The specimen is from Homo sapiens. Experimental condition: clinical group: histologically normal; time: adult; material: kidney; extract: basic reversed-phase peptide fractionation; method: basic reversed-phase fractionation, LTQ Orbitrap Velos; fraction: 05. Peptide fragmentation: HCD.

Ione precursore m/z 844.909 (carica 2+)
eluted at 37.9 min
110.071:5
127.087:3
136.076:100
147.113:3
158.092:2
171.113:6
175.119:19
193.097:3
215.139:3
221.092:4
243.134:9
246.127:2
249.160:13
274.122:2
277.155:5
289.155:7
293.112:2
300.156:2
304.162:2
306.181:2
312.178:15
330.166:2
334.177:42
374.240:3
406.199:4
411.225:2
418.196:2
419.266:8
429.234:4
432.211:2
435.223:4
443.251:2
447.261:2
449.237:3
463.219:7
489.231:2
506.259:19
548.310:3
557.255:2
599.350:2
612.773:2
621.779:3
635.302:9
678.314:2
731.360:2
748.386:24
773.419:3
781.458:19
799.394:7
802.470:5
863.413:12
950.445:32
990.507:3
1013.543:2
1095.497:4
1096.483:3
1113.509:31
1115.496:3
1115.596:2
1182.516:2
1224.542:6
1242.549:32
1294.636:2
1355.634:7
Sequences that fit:
#1 LGYIEYSDLEGHHR: high
Modified residues: none
Molecular formula: C75H109N21O24
Theoretical neutral mass: 1687.7954 Da
From protein: Low-density lipoprotein receptor-related protein 2 (LRP2, P98164)
Position in protein: 3386-3399
Taxon: Homo sapiens
Measured neutral mass: 1687.803 Da
Annotation: 136.076 = Y immonium, 334.177 = b3, 1242.549 = y10, 950.445 = y8, 1113.509 = y9, 748.386 = y6, 506.259 = y4, 175.119 = y1, 312.178 = y2, 249.160 = int YI-CO, 863.413 = y7, 243.134 = int IE, 635.302 = y5, 419.266 = a4, 463.219 = int GYIE, 1355.634 = y11, 171.113 = b2, 1224.542 = y10-H2O, 277.155 = int YI, 110.071 = H immonium, 221.092 = int GY, 406.199 = int YIE, 1095.497 = y9-H2O, 215.139 = int IE-CO, 449.237 = y3, 193.097 = int GY-CO, 1096.483 = y9-NH3, 621.779 = y10²⁺, 612.773 = y10-H2O²⁺, 447.261 = b4, 678.314 = y11²⁺, 300.156 = int LEG, 158.092 = y1-NH3, 432.211 = y7²⁺, 557.255 = y9²⁺, 731.360 = y6-NH3, 306.181 = a3, 293.112 = int EY, 489.231 = y4-NH3